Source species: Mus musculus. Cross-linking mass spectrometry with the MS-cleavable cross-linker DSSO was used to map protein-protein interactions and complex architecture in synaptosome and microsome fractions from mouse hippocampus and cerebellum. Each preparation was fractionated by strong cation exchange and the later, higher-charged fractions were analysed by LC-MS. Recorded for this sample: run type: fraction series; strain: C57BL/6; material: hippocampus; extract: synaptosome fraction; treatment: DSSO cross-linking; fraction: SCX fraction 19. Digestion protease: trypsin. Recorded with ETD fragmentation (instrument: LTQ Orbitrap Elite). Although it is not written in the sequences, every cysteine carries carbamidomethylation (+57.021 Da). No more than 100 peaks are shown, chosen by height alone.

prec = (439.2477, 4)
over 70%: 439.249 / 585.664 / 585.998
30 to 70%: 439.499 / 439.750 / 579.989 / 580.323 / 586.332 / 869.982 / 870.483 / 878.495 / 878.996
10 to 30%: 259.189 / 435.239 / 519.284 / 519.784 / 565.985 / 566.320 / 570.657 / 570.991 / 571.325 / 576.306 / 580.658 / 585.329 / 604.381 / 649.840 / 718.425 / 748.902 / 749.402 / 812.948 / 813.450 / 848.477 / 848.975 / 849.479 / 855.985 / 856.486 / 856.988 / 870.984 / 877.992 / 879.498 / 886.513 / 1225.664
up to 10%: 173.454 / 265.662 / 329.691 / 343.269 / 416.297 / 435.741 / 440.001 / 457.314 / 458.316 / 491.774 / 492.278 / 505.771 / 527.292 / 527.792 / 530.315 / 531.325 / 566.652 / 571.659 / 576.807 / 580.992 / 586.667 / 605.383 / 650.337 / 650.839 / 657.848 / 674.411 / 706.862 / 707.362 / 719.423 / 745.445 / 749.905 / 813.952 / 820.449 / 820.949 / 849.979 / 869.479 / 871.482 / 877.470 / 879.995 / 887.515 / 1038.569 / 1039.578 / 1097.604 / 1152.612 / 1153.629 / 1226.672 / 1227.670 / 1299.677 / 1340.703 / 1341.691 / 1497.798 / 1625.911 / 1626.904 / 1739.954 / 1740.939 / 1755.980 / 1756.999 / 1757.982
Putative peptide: VLINFNAPNPQDRKK [99%]
Chemical formula: C78H128N24O22 | Calculated mass: 1752.9635 Da | Mass error: -1.0 ppm | Explained intensity: 42% | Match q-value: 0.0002 | Species: Mus musculus | Neutral mass: 1752.962 Da | Residues whose order the peaks leave open: V1-I3, A7-P8, N9-P10
Explained peaks: 259.189 z2, 265.662 z4 2+, 329.691 z5 2+, 343.269 c3, 416.297 z3+H, 435.239 z7 2+, 435.741 z7 2+ iso1, 439.249 precursor 4+, 439.499 precursor 4+ iso1, 439.750 precursor 4+ iso2, 440.001 precursor 4+ iso3, 457.314 c4, 458.316 c4 iso1, 519.284 z9 2+, 519.784 z9 2+ iso1, 530.315 z4, 531.325 z4+H, 585.329 precursor 3+, 604.381 c5, 605.383 c5 iso1, 649.840 z11 2+, 650.337 z11 2+ iso1, 650.839 z11 2+ iso2, 706.862 z12 2+, 707.362 z12 2+ iso1, 718.425 c6, 719.423 c6 iso1, 748.902 c13 2+, 749.402 c13 2+ iso1, 749.905 c13 2+ iso2, 812.948 c14 2+, 813.450 c14 2+ iso1, 813.952 c14 2+ iso2, 870.483 z7+H, 871.482 z7+H iso1, 886.513 c8, 887.515 c8 iso1, 1038.569 z9+H, 1039.578 z9+H iso1, 1097.604 c10, 1152.612 z10+H, 1225.664 c11, 1226.672 c11 iso1, 1227.670 c11 iso2, 1299.677 z11+H, 1340.703 c12